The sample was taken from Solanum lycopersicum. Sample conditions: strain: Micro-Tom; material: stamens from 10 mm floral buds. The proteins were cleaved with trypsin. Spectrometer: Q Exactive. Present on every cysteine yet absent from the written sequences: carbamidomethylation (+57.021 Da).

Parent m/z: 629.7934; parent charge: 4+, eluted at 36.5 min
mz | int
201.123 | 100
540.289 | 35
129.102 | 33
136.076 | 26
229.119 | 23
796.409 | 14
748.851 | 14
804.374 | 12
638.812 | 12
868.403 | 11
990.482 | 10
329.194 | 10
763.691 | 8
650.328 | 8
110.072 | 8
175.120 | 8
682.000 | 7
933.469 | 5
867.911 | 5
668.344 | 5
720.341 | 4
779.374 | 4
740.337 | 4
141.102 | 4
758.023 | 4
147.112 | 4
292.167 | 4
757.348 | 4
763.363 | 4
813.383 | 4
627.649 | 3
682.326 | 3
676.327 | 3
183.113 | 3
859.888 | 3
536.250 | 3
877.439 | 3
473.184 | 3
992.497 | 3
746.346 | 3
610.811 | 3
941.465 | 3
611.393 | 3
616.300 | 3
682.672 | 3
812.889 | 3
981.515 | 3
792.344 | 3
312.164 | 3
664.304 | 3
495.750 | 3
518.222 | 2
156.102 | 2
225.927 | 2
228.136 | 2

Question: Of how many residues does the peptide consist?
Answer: Residues: 22.

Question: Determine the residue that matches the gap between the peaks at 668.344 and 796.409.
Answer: Peak-to-peak difference 128.065; matches glutamine (Q), residue mass 128.059.

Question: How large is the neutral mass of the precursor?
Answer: A neutral mass of 2515.144 Da follows from (m/z − 1.00728) × 4.

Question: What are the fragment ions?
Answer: 175.12: y1 +R, 329.19: y3 +PG, 540.29: y5 +PN, 668.34: y6 +Q, 796.41: y7 +Q, 933.47: y8 +H, 990.48: y9 +G, 495.75: y9++, 638.81: y12++ +GTQ, 720.34: y13++ +Y, 748.85: y14++ +G, 812.89: y15++ +Q, 627.65: y17+++ +KQ, 682.00: y18+++ +Y, 763.36: y20+++ +ED, 229.12: b2 +DL, 473.18: b4 +ED, 792.34: b14++, 312.16: y3-NH3, 779.37: y7-NH3, 740.34: y14-NH3++, 804.37: y15-NH3++, 867.91: y16-H2O++, 868.40: y16-NH3++, 746.35: b6-H2O, 201.12: a2, 292.17: internal YK, 110.07: H immonium, 136.08: Y immonium, 763.69: y20+++ 13C, 813.38: y15++ 13C

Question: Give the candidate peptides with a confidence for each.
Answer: DLEDYKQQGYGTQGHQQPNPGR (99%)

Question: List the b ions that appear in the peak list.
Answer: b2, b4 and b14.